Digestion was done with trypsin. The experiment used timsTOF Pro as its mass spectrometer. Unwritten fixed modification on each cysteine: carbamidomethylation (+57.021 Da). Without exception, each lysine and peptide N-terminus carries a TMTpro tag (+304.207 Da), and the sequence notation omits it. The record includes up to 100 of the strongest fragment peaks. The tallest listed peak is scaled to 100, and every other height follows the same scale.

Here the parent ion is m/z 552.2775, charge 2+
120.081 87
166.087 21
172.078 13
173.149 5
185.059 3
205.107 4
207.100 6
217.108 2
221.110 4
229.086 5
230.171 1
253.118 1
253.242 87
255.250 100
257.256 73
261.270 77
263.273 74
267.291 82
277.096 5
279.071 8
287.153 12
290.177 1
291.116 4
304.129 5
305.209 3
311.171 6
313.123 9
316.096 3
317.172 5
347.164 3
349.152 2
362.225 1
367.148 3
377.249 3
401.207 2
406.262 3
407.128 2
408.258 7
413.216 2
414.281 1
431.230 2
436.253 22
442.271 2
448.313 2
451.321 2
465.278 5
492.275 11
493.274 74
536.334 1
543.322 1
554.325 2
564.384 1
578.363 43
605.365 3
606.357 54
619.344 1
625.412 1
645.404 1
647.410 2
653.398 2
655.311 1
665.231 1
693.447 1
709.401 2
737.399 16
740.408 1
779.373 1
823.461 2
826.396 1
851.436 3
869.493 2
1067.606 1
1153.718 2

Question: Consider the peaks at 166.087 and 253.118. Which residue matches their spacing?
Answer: The difference is 87.031, which corresponds to serine (S), residue mass 87.032.

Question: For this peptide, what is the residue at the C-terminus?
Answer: Phenylalanine [F].

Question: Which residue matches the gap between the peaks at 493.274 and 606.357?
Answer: With a residue mass of 113.084, leucine or isoleucine (L/I) matches the gap of 113.083.

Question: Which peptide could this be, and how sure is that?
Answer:
1. MGIMNSF | 99%

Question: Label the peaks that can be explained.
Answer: immonium F = 120.081; y1 = 166.087; y2 = 253.118; y3-H2O = 349.152; a1 = 408.258; b1 = 436.253; a2 = 465.278; b2 = 493.274; a3 = 578.363; b3 = 606.357; a4 = 709.401; b4 = 737.399; b5 = 851.436